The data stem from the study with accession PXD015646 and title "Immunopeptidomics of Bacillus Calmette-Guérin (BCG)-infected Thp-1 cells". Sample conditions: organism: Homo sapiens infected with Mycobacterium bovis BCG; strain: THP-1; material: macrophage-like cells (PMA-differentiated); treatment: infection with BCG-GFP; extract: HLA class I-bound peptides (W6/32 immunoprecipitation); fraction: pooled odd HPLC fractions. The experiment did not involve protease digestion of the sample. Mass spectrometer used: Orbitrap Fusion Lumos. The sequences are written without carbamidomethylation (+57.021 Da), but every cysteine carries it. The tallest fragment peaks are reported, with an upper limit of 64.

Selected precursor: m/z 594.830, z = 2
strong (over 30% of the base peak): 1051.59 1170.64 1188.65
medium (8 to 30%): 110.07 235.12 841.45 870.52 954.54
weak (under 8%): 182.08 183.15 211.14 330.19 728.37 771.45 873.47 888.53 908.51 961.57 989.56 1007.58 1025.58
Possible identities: {"HPIIYRGAVY": 0.99}
Mods: none; Elemental formula: C57H85N15O13; Calculated monoisotopic mass: 1187.6451 Da; Matched intensity: 66%; Protein: Protein fem-1 homolog B (FEM1B, Q9UK73); Observed mass: 1187.645 Da; Order taken from the database: Y5-A8
Peak annotations:
y1: 182.08
y6: 728.37
y7: 841.45
y8: 954.54
y9: 1051.59
b2: 235.12
b8: 908.51
b9: 1007.58
b3-H2O: 330.19
b9-H2O: 989.56
precursor: 1188.65
int(PI-CO): 183.15
int(PI): 211.14
imm. H: 110.07